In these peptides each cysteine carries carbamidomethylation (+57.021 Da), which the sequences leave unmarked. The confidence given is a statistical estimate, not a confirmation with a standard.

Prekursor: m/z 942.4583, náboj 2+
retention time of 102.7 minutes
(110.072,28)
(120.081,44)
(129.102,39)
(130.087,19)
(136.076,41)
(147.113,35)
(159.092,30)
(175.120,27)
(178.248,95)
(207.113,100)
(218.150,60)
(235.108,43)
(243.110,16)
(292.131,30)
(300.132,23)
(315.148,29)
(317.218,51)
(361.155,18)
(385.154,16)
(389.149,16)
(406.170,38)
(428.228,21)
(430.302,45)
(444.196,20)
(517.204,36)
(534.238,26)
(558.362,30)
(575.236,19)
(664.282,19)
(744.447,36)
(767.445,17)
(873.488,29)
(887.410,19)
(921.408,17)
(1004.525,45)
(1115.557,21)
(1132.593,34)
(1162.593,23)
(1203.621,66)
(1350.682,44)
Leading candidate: SFGNQFAQMEWQIVAK, high
Molecular formula: C86H126N22O24S
Matched intensity: 75%
Bond coverage: 14 of 15
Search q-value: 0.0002
Peaks accounted for: 120.081 [F immonium], 129.102 [y1-H2O], 130.087 [y1-NH3], 147.113 [y1], 159.092 [W immonium], 207.113 [a2], 218.150 [y2], 235.108 [b2], 243.110 [int NQ], 292.131 [b3], 300.132 [int GNQ], 315.148 [int WQ], 317.218 [y3], 389.149 [b4-NH3], 406.170 [b4], 428.228 [int WQI], 430.302 [y4], 517.204 [b5-NH3], 534.238 [b5], 558.362 [y5], 664.282 [b6-NH3], 744.447 [y6], 873.488 [y7], 1004.525 [y8], 1115.557 [y9-NH3], 1132.593 [y9], 1203.621 [y10], 1350.682 [y11]

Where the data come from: Material from Moorella thermoacetica ATCC 39073 was analysed. The digestion used trypsin. Acquired on Orbitrap Fusion Lumos with HCD.